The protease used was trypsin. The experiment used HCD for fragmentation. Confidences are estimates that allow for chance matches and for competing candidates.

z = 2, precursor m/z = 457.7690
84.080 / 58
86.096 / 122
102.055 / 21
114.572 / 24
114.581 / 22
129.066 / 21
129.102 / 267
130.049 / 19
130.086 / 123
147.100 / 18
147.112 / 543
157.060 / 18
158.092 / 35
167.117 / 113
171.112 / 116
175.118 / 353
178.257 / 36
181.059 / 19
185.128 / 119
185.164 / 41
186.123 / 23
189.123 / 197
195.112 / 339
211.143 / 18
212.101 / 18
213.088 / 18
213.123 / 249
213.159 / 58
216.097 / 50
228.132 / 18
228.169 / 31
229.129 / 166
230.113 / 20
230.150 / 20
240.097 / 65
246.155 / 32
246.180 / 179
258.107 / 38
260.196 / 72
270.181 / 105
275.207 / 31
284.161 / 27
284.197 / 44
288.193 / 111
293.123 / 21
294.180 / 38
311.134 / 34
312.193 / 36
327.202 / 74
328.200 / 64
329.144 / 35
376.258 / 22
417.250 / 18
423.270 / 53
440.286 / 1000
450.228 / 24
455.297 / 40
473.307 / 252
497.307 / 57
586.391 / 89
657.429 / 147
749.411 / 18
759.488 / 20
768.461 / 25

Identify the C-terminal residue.
Lysine (K)

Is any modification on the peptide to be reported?
Yes. Reportable: acetylation on the N-terminus.

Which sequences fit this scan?
[+42.0106]-NTAIPTKK (confidence 90%)

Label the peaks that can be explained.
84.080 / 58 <K-NH3 immonium>
86.096 / 122 <L/I immonium>
102.055 / 21 <?>
114.572 / 24 <?>
114.581 / 22 <?>
129.066 / 21 <a1>
129.102 / 267 <y1-H2O>
130.049 / 19 <?>
130.086 / 123 <y1-NH3>
147.100 / 18 <?>
147.112 / 543 <y1>
157.060 / 18 <b1>
158.092 / 35 <?>
167.117 / 113 <?>
171.112 / 116 <?>
175.118 / 353 <?>
178.257 / 36 <?>
181.059 / 19 <?>
185.128 / 119 <?>
185.164 / 41 <?>
186.123 / 23 <?>
189.123 / 197 <?>
195.112 / 339 <?>
211.143 / 18 <?>
212.101 / 18 <?>
213.088 / 18 <?>
213.123 / 249 <?>
213.159 / 58 <?>
216.097 / 50 <?>
228.132 / 18 <?>
228.169 / 31 <?>
229.129 / 166 <?>
230.113 / 20 <a2>
230.150 / 20 <?>
240.097 / 65 <b2-H2O>
246.155 / 32 <?>
246.180 / 179 <?>
258.107 / 38 <b2>
260.196 / 72 <?>
270.181 / 105 <?>
275.207 / 31 <y2>
284.161 / 27 <?>
284.197 / 44 <?>
288.193 / 111 <?>
293.123 / 21 <?>
294.180 / 38 <int. IPT-H2O>
311.134 / 34 <b3-H2O>
312.193 / 36 <int. IPT>
327.202 / 74 <int. PTK>
328.200 / 64 <?>
329.144 / 35 <b3>
376.258 / 22 <y3>
417.250 / 18 <?>
423.270 / 53 <?>
440.286 / 1000 <int. IPTK>
450.228 / 24 <?>
455.297 / 40 <y4-H2O>
473.307 / 252 <y4>
497.307 / 57 <?>
586.391 / 89 <y5>
657.429 / 147 <y6>
749.411 / 18 <?>
759.488 / 20 <?>
768.461 / 25 <?>

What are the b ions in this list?
b1, b2 and b3.

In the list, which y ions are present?
y1, y2, y3, y4, y5 and y6.

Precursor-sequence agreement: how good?
Theoretical m/z = 457.7689, thus error = +0.2 ppm.